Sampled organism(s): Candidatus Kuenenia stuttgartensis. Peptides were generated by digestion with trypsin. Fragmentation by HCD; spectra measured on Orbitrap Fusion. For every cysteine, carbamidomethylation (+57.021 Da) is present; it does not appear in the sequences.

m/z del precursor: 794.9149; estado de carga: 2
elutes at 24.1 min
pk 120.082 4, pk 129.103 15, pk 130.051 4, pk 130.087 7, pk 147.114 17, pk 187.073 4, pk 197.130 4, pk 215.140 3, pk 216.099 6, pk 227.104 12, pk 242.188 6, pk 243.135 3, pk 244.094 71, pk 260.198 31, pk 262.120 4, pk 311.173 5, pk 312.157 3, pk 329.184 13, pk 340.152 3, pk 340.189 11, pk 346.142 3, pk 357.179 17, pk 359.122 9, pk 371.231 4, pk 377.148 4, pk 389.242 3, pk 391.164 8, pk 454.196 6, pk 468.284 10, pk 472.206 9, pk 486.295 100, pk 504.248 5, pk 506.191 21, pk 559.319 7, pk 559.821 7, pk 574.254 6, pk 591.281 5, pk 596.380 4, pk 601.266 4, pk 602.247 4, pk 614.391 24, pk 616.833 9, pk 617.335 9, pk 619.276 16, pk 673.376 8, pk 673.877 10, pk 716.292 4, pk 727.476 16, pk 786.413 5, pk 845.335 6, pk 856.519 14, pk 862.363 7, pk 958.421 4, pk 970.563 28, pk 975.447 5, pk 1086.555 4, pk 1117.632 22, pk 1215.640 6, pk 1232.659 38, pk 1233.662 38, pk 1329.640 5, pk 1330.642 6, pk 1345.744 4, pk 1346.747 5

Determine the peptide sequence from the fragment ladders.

The precursor is at m/z 794.9149, its charge is 2+, and its neutral mass is 1587.815 Da.

Reading from the C-terminal end, the y series starts at water plus a proton (19.018):
y1 147.114: +128.096 = K
y2 260.198: +113.084 = L/I
y3 389.242: +129.044 = E
y4 486.295: +97.053 = P
y5 614.391: +128.096 = K
y6 727.476: +113.085 = L/I
y7 856.519: +129.043 = E
y8 970.563: +114.044 = N
y9 1117.632: +147.069 = F
y10 1232.659: +115.027 = D
y11 1345.744: +113.085 = L/I
Gap from the last y ion to MH+: 243.08 = possibly D + Q, or E + N (order not shown)

b ladder, read from the N-terminal end, beginning with a proton (1.007):
b(n) 244.094: +243.087 = possibly D + Q, or E + N, or G + W (order not shown)
b(n) 357.179: +113.085 = L/I
b(n) 472.206: +115.027 = D
b(n) 619.276: +147.070 = F
b(n) 862.363: +243.087 = possibly D + Q, or E + N, or G + W (order not shown)
b(n) 975.447: +113.084 = L/I
b(n) 1329.640: +354.193 = residues left unassigned
Delta (MH+ - H2O - last b): 241.17 = possibly K + L/I (order not shown)

The steps fix <gap 243.087>LDFNELKPELK, where a mass stands for residues that they leave open. Read L as L or I.

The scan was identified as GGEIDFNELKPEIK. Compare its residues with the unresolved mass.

GGE accounts for the 243.087 gap (calc. 243.086).
The peptide's calculated mass is 1587.814 Da.

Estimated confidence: firm, 99%
Peak assignments: 120.082 [F immonium]; 129.103 [y1-H2O]; 130.087 [y1-NH3]; 147.114 [y1]; 187.073 [GE internal]; 215.140 [EI-CO internal]; 216.099 [a3]; 227.104 [PE internal]; 242.188 [y2-H2O]; 243.135 [EI internal]; 244.094 [b3]; 260.198 [y2]; 262.120 [FN internal]; 329.184 [a4]; 340.189 [PEI internal]; 357.179 [b4]; 371.231 [y3-H2O]; 377.148 [DFN internal]; 389.242 [y3]; 391.164 [FNE internal]; 454.196 [b5-H2O]; 468.284 [y4-H2O]; 472.206 [b5]; 486.295 [y4]; 504.248 [FNEL internal]; 506.191 [DFNE internal]; 559.319 [y9^2]; 559.821 [y9^2+i]; 591.281 [a6]; 596.380 [y5-H2O]; 601.266 [b6-H2O]; 614.391 [y5]; 616.833 [y10^2]; 617.335 [y10^2+i]; 619.276 [b6]; 673.376 [y11^2]; 673.877 [y11^2+i]; 716.292 [b7-NH3]; 727.476 [y6]; 786.413 [p-NH3^2]; 845.335 [b8-NH3]; 856.519 [y7]; 862.363 [b8]; 958.421 [b9-NH3]; 970.563 [y8]; 975.447 [b9]; 1117.632 [y9]; 1215.640 [y10-NH3]; 1232.659 [y10]; 1233.662 [y10+i]; 1329.640 [b12]; 1330.642 [b12+i]; 1345.744 [y11]; 1346.747 [y11+i]